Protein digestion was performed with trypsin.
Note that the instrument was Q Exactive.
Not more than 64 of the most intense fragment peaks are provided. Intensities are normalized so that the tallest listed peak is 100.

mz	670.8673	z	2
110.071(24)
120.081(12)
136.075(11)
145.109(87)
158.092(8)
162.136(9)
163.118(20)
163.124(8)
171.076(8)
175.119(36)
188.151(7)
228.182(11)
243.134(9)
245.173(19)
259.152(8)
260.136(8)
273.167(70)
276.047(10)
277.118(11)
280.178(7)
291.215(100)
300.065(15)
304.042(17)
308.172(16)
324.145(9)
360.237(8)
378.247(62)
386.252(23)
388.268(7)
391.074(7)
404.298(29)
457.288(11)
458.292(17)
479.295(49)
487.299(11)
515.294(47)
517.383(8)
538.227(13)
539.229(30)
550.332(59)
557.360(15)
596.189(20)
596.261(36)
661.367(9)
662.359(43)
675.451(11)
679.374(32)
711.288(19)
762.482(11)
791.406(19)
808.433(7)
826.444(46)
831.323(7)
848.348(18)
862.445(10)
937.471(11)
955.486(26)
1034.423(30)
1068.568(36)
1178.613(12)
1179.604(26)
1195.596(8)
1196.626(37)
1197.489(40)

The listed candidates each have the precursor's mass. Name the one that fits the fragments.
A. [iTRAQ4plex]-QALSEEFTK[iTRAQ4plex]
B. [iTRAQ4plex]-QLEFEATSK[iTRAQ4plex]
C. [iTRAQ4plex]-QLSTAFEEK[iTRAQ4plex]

Result: B, [iTRAQ4plex]-QLEFEATSK[iTRAQ4plex]. The matched b and y ions number 4 for A, 14 for B and 5 for C.

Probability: 99%
Fragment annotation: y1 (291.215); y2 (378.247); y3 (479.295); y4 (550.332); y5 (679.374); y6 (826.444); y7 (955.486); y8 (1068.568); b1 (273.167); b2 (386.252); b3 (515.294); b4 (662.359); b5 (791.406); b6 (862.445); y2-H2O (360.237); y5-H2O (661.367); y6-H2O (808.433); y7-H2O (937.471); a1 (245.173); a3 (487.299); int(LE) (243.134); int(EF) (277.118); F immonium (120.081); tag ion (145.109)